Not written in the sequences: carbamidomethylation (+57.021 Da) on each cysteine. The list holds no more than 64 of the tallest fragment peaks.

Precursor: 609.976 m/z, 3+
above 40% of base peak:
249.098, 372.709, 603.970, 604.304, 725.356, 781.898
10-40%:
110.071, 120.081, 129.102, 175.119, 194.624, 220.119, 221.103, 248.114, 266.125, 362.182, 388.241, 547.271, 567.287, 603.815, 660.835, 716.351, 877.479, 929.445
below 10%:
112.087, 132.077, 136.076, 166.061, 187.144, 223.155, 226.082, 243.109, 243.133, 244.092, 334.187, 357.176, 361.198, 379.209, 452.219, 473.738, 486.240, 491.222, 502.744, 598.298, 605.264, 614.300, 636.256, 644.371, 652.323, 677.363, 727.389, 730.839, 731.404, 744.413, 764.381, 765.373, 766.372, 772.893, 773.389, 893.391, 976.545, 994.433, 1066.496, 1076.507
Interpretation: QHIENLFSDLQDGRR
Match confidence: 99%
Modifications: none
Molecular formula: C77H122N26O26
Monoisotopic mass: 1826.9024 Da
Intensity explained: 81%
Cleavages seen: 10 of 14
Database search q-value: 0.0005
Protein: Dystrophin (DMD, P11532)
Location: 35-49
Species: Homo sapiens
Fragment assignments:
- 175.119: y1
- 388.241: y3
- 194.624: y3++
- 744.413: y6
- 372.709: y6++
- 473.738: y8++
- 547.271: y9++
- 603.815: y10++
- 660.835: y11++
- 725.356: y12++
- 781.898: y13++
- 567.287: y14+++
- 266.125: b2
- 379.209: b3
- 486.240: y4-NH3
- 243.133: y4-H2O++
- 614.300: y5-NH3
- 727.389: y6-NH3
- 929.445: y8-NH3
- 1076.507: y9-NH3
- 652.323: y11-NH3++
- 716.351: y12-H2O++
- 772.893: y13-H2O++
- 773.389: y13-NH3++
- 248.114: b2-H2O
- 249.098: b2-NH3
- 361.198: b3-H2O
- 362.182: b3-NH3
- 491.222: b4-NH3
- 605.264: b5-NH3
- 1066.496: b9-H2O
- 603.970: p-H2O+++
- 604.304: p-NH3+++
- 226.082: int(EN-H2O)
- 244.092: int(EN)
- 357.176: int(IEN)
- 110.071: imm H
- 112.087: imm R-NH3
- 120.081: imm F

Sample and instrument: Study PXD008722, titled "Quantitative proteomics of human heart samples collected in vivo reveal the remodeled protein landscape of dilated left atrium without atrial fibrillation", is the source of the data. Origin (species): Homo sapiens. Sample conditions: material: right atrium biopsy; clinical group: mitral valve regurgitation; fraction: 6. Digestion protease: trypsin. Spectra from Q Exactive, fragmentation method HCD.